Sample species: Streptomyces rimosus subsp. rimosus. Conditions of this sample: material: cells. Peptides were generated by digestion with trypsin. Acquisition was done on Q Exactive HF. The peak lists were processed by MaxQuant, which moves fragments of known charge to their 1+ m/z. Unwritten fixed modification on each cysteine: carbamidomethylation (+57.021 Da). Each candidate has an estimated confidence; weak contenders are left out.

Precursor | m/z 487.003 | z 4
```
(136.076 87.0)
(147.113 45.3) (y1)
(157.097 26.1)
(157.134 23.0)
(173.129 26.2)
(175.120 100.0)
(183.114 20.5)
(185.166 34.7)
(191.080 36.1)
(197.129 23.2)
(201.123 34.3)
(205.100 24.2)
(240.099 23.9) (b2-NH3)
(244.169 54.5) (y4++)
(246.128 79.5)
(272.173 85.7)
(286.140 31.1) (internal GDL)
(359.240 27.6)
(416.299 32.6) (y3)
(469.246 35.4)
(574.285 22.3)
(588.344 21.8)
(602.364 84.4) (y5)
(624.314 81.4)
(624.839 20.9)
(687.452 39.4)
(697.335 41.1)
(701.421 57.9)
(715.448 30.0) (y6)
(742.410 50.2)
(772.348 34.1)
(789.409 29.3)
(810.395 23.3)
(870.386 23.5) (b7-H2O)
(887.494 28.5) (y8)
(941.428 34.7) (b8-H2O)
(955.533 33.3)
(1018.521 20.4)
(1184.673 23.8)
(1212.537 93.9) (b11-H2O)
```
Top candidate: QQIDEHHAVGDLDALRK [90%]
PTMs: none
Formula: C82H133N27O28
Calculated mass: 1943.9813 Da
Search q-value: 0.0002
Source protein: DUF349 domain-containing protein (SRIMR7_34255, A0ABY3ZBG8)
Stretches of unproven order: Q1-V9, G10-D11, L15-R16